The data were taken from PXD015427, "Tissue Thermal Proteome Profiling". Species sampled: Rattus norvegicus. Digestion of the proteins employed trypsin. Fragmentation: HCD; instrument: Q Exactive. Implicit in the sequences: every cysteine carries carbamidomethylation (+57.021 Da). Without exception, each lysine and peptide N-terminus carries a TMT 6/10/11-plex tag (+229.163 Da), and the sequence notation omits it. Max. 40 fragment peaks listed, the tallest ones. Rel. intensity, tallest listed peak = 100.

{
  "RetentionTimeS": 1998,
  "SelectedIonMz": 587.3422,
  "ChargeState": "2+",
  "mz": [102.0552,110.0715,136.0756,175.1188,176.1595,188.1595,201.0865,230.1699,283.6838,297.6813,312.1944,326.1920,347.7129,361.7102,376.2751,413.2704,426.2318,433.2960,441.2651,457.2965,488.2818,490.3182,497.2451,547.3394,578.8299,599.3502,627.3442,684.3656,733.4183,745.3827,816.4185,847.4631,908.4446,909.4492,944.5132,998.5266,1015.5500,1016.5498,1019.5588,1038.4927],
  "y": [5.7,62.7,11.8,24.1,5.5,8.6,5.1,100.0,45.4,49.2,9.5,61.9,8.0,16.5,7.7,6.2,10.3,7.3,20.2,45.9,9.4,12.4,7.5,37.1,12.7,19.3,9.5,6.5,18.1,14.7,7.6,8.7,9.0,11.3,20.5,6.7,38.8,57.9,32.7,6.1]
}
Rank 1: PNWGGGK
Estimated confidence: high, 99%
Competing matches: none in contention
Modifications: only the fixed ones
Error: -0.8 ppm
Intensity explained: 31%
Bond coverage: 6 of 6
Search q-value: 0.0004
Precursor neutral mass: 1172.670 Da
Order not fixed by the main ion series: none
Peak identities: 230.1699 -> intact tag, 376.2751 -> y1, 413.2704 -> a2, 433.2960 -> y2, 441.2651 -> b2, 490.3182 -> y3, 547.3394 -> y4, 578.8299 -> precursor-NH3^2+, 599.3502 -> a3, 627.3442 -> b3, 684.3656 -> b4, 733.4183 -> y5, 847.4631 -> y6